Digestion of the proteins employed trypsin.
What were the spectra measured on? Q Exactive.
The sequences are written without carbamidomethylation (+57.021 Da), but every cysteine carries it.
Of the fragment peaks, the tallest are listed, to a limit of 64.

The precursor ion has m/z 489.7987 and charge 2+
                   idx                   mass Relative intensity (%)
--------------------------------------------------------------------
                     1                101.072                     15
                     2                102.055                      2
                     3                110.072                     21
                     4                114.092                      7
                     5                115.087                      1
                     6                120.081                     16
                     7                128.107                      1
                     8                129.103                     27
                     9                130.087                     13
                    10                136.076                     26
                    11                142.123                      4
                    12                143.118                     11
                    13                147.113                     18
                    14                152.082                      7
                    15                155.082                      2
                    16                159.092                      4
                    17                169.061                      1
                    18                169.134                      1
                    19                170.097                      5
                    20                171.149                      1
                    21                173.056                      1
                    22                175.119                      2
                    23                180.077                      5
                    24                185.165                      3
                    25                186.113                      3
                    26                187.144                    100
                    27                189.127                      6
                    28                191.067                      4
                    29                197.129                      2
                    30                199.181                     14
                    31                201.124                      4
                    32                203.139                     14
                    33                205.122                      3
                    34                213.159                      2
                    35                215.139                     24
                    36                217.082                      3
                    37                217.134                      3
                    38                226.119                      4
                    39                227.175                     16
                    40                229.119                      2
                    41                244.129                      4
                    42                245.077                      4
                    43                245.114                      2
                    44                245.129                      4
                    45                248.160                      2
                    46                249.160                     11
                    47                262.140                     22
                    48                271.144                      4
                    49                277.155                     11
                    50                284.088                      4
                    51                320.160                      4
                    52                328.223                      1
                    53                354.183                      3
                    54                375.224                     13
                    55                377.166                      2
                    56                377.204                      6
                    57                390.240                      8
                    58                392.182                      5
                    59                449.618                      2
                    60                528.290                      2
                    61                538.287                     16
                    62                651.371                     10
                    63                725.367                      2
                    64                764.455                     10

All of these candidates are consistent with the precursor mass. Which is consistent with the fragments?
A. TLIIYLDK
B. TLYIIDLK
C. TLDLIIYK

Answer A: TLIIYLDK. Totals of matched b and y ions: 8 for A, 4 for B and 3 for C.

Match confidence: confident, 99%
Assigned peaks: 129.103 y1-H2O, 130.087 y1-NH3, 136.076 Y immonium, 147.113 y1, 187.144 a2, 197.129 b2-H2O, 199.181 internal LI-CO, 201.124 internal LD-CO, 215.139 b2, 227.175 internal LI, 229.119 internal LD, 244.129 y2-H2O, 245.114 y2-NH3, 249.160 internal IY-CO, 262.140 y2, 277.155 internal IY, 328.223 b3, 375.224 y3, 390.240 internal IIY, 392.182 internal YLD, 538.287 y4, 651.371 y5, 764.455 y6